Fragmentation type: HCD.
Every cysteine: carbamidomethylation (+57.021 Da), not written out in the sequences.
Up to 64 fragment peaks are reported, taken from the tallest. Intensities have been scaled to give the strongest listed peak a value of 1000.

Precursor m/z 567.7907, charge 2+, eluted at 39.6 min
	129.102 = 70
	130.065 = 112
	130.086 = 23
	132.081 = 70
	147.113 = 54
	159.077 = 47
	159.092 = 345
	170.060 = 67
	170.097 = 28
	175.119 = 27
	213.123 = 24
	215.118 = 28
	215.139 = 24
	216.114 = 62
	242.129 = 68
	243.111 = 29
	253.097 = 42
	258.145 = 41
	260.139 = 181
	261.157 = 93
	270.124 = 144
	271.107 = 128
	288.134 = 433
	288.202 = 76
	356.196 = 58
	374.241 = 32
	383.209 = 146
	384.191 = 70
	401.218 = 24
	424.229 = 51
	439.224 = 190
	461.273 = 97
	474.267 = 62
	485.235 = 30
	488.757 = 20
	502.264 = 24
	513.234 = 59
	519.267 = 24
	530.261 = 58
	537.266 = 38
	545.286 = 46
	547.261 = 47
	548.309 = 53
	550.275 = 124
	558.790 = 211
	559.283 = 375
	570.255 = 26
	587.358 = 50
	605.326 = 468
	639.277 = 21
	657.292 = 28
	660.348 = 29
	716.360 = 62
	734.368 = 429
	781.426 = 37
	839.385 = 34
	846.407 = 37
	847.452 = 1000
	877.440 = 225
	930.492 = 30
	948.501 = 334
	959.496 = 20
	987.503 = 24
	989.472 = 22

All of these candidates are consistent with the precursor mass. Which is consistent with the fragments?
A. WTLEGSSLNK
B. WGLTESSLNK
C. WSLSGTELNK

Pick A, WTLEGSSLNK. Matches (b and y ions) = 13 for A, 6 for B and 4 for C.

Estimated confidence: 0.99
Peak identities:
147.113 → y1
261.157 → y2
374.241 → y3
461.273 → y4
548.309 → y5
605.326 → y6
734.368 → y7
847.452 → y8
424.229 → y8 2+
948.501 → y9
288.134 → b2
401.218 → b3
530.261 → b4
129.102 → y1-H2O
130.086 → y1-NH3
716.360 → y7-H2O
930.492 → y9-H2O
270.124 → b2-H2O
383.209 → b3-H2O
260.139 → a2
502.264 → a4
558.790 → parent-H2O 2+
559.283 → parent-NH3 2+
215.139 → int. TL
159.092 → immonium W